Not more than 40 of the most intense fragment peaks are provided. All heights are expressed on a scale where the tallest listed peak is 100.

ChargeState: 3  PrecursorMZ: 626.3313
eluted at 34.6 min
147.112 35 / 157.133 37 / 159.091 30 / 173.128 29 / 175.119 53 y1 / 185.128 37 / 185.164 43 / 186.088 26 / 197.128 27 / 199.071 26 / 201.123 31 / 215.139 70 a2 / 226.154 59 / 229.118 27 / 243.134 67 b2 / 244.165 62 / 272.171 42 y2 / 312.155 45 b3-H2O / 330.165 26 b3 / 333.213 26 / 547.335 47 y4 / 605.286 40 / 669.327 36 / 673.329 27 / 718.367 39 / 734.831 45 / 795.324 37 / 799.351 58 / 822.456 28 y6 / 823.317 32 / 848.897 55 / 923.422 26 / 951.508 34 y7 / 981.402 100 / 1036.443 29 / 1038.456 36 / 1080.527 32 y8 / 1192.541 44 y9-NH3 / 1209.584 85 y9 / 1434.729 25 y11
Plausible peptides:
#1 LESIPKEEEFQFKPR (firm)
Calculated monoisotopic mass: 1875.9731 Da | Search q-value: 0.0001 | Protein: PWWP domain-containing protein2 (MMYC01_200511, A0A175WH88) | Protein positions: 475-489 | Stretches of unproven order: L1-E2, P5-K6, F10-Q11, F12-K13

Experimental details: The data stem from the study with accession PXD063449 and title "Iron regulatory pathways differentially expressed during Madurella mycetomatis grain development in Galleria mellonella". Sample organism: Madurella mycetomatis. Conditions of this sample: strain: MM55; material: mycelia; treatment: iron limitation; time: 7 days; medium: iron-deplete yeast nitrogen base with glucose and glutamine, pH 6.5; extract: SDS lysate, FASP tryptic digest. Digestion: trypsin. Acquisition: HCD on Q Exactive.